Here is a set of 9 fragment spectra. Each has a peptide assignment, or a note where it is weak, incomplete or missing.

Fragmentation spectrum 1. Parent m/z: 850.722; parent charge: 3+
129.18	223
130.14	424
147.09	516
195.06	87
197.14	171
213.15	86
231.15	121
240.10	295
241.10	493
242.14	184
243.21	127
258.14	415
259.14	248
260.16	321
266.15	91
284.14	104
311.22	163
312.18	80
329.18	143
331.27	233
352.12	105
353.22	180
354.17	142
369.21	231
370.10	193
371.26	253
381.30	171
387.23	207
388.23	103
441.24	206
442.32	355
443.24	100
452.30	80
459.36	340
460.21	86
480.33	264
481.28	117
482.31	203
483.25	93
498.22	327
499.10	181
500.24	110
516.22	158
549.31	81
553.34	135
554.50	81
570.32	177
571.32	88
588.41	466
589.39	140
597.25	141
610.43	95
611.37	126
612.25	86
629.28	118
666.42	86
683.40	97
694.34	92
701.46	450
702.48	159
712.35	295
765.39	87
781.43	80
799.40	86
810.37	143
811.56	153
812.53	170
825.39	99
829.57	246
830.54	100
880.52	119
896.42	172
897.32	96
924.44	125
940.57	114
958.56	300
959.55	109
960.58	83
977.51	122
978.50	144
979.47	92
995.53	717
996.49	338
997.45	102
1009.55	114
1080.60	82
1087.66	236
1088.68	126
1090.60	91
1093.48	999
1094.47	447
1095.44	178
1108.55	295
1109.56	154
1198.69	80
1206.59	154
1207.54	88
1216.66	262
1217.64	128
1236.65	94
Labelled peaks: y(1)-H2O 129.18; y(1)-NH3 130.14; y(1) 147.09; b(2) 197.14; y(2) 260.16; b(3)-H2O 266.15; b(3) 284.14; y(3) 331.27; a(4) 353.22; b(4) 381.30; y(4)-NH3 442.32; y(4)-NH3 isotope 443.24; a(5) 452.30; y(4) 459.36; y(4) isotope 460.21; b(5) 480.33; b(6)-H3PO4 549.31; y(5) 588.41; y(5) isotope 589.39; b(6)-H2O 629.28; b(13)-H3PO4++ or y(6)-H2O 683.40; y(6) 701.46; y(6) isotope 702.48; b(8)-H3PO4 765.39; y(7)-H2O 811.56; b(15)-H3PO4++ or y(7)-NH3 812.53; y(7) 829.57; y(7) isotope 830.54; b(9)-H3PO4 880.52; y(8)-H2O 940.57; y(8) 958.56; y(8) isotope 959.55; b(9) 978.50; b(9) isotope 979.47; b(10)-H3PO4 995.53; b(10)-H3PO4 isotope 996.49; y(9) 1087.66; y(9) isotope 1088.68; b(10) 1093.48; b(10) isotope 1094.47; b(11)-H3PO4 1108.55; b(11)-H3PO4 isotope 1109.56; y(10)-H2O 1198.69; b(11) 1206.59; b(11) isotope 1207.54; y(10) 1216.66; y(10) isotope 1217.64; b(12)-H3PO4 1236.65
Putative peptide: VPSPVS(+79.97)SEDDLQEEEQLEQAIK
Estimated confidence: uncertain
Other candidates: VPSPVSS(+79.97)EDDLQEEEQLEQAIK [outside chance]; VPS(+79.97)PVSSEDDLQEEEQLEQAIK [outside chance]
Same sequence; the site is what is uncertain.

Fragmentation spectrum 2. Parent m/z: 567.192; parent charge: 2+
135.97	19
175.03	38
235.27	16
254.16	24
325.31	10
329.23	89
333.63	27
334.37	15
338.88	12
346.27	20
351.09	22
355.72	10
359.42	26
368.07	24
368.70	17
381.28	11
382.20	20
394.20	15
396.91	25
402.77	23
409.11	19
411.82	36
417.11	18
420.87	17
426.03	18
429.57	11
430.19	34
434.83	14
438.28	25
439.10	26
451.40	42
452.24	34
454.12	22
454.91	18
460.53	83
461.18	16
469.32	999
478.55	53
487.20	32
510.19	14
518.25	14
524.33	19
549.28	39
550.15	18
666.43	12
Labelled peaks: none
Putative peptide: no confident match

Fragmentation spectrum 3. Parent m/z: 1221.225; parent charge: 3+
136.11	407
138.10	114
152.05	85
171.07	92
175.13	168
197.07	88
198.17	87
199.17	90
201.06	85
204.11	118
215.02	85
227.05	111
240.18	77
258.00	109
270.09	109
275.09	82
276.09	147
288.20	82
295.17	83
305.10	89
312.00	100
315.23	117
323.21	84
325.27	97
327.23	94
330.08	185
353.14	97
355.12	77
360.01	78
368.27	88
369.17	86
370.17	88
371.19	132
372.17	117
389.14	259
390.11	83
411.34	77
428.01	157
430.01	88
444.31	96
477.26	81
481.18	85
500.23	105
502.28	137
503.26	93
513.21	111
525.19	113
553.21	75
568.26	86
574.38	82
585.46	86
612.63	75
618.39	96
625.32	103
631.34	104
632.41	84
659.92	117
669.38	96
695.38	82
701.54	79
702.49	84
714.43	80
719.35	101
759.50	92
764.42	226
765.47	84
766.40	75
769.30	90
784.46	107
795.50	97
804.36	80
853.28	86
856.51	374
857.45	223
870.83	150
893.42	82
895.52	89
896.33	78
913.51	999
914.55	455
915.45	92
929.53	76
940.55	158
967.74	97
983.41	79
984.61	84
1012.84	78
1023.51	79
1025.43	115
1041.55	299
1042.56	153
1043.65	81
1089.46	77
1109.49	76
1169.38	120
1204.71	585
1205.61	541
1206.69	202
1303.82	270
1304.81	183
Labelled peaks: none
Putative peptide: not identified

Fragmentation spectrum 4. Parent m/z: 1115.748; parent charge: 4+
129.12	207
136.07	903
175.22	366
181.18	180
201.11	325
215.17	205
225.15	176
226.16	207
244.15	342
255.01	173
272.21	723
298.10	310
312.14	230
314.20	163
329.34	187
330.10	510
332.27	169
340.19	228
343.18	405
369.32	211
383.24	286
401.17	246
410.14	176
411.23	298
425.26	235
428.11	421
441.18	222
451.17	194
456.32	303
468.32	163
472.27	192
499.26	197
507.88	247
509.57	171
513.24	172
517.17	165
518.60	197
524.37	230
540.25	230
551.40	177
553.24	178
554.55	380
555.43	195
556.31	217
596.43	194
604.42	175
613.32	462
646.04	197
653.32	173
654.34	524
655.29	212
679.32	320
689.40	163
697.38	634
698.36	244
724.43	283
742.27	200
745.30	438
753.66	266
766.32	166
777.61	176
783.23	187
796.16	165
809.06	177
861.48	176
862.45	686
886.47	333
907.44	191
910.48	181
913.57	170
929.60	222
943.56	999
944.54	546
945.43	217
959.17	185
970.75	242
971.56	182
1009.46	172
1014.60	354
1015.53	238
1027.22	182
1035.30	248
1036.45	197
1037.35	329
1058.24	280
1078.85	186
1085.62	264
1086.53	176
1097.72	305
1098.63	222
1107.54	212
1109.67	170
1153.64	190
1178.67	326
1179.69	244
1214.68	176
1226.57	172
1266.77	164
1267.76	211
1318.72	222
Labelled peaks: none
Putative peptide: unassigned

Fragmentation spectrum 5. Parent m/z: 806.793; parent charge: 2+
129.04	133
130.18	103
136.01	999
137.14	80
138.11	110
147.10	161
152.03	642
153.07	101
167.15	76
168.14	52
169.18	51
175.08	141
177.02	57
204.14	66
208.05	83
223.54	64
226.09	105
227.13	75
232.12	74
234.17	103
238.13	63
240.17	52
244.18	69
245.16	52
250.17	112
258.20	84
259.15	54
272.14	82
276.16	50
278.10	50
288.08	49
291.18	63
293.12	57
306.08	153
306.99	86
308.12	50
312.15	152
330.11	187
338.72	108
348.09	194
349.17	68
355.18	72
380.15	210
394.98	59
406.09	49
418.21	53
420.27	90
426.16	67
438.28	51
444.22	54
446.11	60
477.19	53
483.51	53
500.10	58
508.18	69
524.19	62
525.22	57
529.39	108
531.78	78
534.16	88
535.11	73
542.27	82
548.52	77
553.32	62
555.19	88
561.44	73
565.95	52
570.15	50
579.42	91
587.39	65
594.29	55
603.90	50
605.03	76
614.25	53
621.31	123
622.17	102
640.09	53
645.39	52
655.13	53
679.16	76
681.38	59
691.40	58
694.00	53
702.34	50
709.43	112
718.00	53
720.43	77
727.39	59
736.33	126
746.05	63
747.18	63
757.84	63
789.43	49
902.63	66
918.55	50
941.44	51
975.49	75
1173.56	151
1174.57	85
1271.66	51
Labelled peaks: none
Putative peptide: none found

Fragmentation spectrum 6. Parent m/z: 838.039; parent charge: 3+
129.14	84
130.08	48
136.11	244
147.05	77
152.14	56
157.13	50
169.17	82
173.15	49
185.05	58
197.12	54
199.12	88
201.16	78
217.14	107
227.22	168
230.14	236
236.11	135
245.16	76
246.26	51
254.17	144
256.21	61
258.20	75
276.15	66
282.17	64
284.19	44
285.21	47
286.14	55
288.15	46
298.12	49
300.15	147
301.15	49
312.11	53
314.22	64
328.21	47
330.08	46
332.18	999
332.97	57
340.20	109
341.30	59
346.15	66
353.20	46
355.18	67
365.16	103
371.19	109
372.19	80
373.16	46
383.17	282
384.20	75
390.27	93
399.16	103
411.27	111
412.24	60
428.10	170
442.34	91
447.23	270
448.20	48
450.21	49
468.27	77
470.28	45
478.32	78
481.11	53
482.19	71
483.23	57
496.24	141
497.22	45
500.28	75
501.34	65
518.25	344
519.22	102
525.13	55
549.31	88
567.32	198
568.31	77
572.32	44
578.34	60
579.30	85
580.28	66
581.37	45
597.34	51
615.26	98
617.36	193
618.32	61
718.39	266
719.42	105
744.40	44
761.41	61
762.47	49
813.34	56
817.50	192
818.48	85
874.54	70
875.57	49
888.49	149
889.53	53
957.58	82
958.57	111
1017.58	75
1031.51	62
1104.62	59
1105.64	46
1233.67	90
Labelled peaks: y(1)-H2O 129.14; y(1) 147.05; b(2)-H3PO4 157.13; b(3)-H3PO4 254.17; y(2)-H2O 258.20; y(2) 276.15; b(4)-H3PO4 383.17; b(4)-H3PO4 isotope 384.20; y(3) 390.27; y(4) 447.23; y(4) isotope 448.20; b(4) 481.11; b(5)-H3PO4 496.24; b(5)-H3PO4 isotope 497.22; y(5)-H2O 500.28; y(5) 518.25; y(5) isotope 519.22; b(6)-H3PO4 567.32; b(6)-H3PO4 isotope 568.31; y(6) 617.36; y(6) isotope 618.32; y(7) 718.39; y(7) isotope 719.42; y(8) 817.50; y(8) isotope 818.48; y(9) 888.49; y(9) isotope 889.53; y(10) 1017.58; y(11) 1104.62; y(11) isotope 1105.64; y(12) 1233.67
Putative peptide: SS(+79.97)PEIAPSDVTDESEAVTVAGNEK
Estimated confidence: favoured
Other candidates: SSPEIAPS(+79.97)DVTDESEAVTVAGNEK [outside chance]; S(+79.97)SPEIAPSDVTDESEAVTVAGNEK [outside chance]; SSPEIAPSDVT(+79.97)DESEAVTVAGNEK [outside chance]
Same sequence; the site is what is uncertain.

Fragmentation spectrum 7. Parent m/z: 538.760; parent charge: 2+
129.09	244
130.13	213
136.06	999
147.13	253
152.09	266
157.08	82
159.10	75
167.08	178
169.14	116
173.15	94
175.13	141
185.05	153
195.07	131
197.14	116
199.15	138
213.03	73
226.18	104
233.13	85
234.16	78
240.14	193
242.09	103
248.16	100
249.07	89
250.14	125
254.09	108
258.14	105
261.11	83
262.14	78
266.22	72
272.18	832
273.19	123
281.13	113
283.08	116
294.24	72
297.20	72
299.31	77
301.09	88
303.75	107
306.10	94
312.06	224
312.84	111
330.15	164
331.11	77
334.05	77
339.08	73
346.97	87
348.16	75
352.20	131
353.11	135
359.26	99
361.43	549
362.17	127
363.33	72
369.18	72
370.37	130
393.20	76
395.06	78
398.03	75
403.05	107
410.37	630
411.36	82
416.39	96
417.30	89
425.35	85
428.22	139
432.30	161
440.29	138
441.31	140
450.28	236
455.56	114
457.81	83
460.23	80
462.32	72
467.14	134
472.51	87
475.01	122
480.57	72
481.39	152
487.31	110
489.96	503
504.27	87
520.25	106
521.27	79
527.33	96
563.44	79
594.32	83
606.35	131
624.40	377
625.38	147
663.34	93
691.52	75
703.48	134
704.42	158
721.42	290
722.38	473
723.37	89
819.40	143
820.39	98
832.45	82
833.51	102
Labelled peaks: y(1)-H2O 157.08; y(1) 175.13; b(3)-H2O 240.14; b(3) 258.14; y(2) 272.18; y(7)-H3PO4++ or y(6)++ 361.43; y(7)++ 410.37; y(4)-H3PO4 428.22; precursor-H3PO4++ 489.96; y(5)-H3PO4 527.33; y(6)-H3PO4 624.40; y(7)-H3PO4 721.42; y(6) 722.38; y(6) isotope 723.37; y(7) 819.40
Putative peptide: GSLPPVSS(+79.97)PR
Estimated confidence: favoured
Other candidates: GSLPPVS(+79.97)SPR [outside chance]
Same sequence; the site is what is uncertain.

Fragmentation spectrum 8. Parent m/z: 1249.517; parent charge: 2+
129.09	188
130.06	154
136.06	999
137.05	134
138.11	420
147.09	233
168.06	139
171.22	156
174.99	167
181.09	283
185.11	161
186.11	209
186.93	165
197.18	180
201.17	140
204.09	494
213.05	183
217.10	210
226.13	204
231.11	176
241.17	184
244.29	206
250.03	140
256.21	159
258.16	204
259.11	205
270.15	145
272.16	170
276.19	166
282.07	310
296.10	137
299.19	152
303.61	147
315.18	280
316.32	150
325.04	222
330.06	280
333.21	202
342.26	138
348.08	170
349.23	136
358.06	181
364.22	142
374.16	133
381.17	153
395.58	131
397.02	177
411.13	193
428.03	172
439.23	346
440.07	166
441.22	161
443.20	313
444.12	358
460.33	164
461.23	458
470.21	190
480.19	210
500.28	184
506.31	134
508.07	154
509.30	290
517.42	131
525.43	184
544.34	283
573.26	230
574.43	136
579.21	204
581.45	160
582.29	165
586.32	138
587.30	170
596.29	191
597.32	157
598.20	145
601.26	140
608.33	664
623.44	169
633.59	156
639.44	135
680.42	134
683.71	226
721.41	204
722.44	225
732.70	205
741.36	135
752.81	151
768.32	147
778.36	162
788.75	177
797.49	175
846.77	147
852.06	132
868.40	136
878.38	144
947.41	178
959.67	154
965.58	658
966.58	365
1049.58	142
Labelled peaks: none
Putative peptide: none found

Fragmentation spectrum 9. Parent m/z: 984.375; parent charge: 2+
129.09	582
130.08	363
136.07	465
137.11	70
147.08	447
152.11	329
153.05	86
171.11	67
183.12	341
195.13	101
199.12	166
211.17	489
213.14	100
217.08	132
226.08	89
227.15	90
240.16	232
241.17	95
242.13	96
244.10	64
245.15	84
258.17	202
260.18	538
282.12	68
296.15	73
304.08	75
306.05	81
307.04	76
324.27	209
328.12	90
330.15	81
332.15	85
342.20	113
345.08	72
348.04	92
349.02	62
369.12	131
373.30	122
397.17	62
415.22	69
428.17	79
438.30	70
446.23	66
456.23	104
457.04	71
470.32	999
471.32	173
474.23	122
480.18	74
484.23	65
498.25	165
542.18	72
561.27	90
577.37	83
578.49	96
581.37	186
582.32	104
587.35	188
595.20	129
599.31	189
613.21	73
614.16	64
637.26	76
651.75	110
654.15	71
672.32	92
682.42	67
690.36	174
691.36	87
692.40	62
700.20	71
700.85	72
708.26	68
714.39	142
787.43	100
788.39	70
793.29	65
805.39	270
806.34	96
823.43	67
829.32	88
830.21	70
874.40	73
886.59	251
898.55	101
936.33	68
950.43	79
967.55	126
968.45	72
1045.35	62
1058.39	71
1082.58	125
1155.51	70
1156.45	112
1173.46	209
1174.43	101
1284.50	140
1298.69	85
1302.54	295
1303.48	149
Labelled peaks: none
Putative peptide: no confident match

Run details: The sample analysed here came from Mus musculus. Spectrometer: Orbitrap Fusion Lumos. Fragment m/z values are accurate only to about 0.5.